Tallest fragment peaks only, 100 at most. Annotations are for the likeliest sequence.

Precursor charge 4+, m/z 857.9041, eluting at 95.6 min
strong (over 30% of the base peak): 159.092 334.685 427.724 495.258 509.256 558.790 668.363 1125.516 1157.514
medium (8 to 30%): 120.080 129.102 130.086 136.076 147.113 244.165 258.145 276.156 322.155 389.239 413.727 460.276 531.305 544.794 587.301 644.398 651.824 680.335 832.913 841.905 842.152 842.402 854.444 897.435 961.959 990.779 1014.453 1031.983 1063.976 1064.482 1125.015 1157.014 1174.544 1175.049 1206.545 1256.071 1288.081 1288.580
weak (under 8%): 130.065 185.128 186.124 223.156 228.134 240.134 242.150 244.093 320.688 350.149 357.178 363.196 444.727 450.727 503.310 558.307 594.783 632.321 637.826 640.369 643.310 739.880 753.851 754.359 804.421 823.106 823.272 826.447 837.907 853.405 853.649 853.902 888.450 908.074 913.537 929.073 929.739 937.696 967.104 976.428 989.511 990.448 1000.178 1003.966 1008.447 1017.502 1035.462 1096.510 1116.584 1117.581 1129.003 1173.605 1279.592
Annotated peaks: 147.113 y1 +K | 276.156 y2 +E | 389.239 y3 +L | 460.276 y4 +A | 644.398 y6 +LA | 558.307 y10++ | 739.880 y13++ +FSE | 832.913 y15++ +GE | 897.435 y16++ +E | 961.959 y17++ +E | 1035.462 y18++ +M[+15.9949] | 1063.976 y19++ +G | 1157.014 y21++ +GE | 1206.545 y22++ +V | 1288.081 y23++ +Y | 668.363 b5 | 334.685 b5++ | 854.444 b6 +W | 427.724 b6++ | 1017.502 b7 +Y | 509.256 b7++ | 1116.584 b8 +V | 558.790 b8++ | 1173.605 b9 +G | 587.301 b9++ | 651.824 b10++ +E | 680.335 b11++ +G | 753.851 b12++ +M[+15.9949] | 929.073 b23+++ | 990.448 b25+++ +LA | 129.102 y1-H2O | 130.086 y1-NH3 | 258.145 y2-H2O | 1031.983 y19-CH4SO++ | 1125.015 y21-CH4SO++ | 1174.544 y22-CH4SO++ | 643.310 b10-NH3++ | 640.369 a5 | 826.447 a6 | 989.511 a7 | 841.905 prec-CH4SO++++ | 853.405 prec-H2O++++ | 853.649 prec-NH3++++ | 185.128 internal LA | 244.093 internal GEG | 322.155 internal WY-CO | 350.149 internal WY | 120.080 immonium F | 136.076 immonium Y | 159.092 immonium W | 754.359 b12++ isotope | 842.152 prec-CH4SO++++ isotope | 842.402 prec-CH4SO++++ 2nd isotope | 853.902 prec-NH3++++ isotope | 990.779 b25+++ isotope | 1064.482 y19++ isotope | 1125.516 y21-CH4SO++ isotope | 1157.514 y21++ isotope | 1175.049 y22-CH4SO++ isotope | 1288.580 y23++ isotope
First choice: RAFVH[+57.0215]WYVGEGM[+15.9949]EEGEFSEAREDLAALEK [45%] or [+57.0215]-RAFVHWYVGEGM[+15.9949]EEGEFSEAREDLAALEK [20%]
Precursor neutral mass: 3427.587 Da

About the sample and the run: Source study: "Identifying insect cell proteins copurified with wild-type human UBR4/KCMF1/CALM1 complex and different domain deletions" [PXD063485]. Material from Trichoplusia ni was analysed. Digestion was done with trypsin. Spectra from Orbitrap Exploris 480, fragmentation method HCD.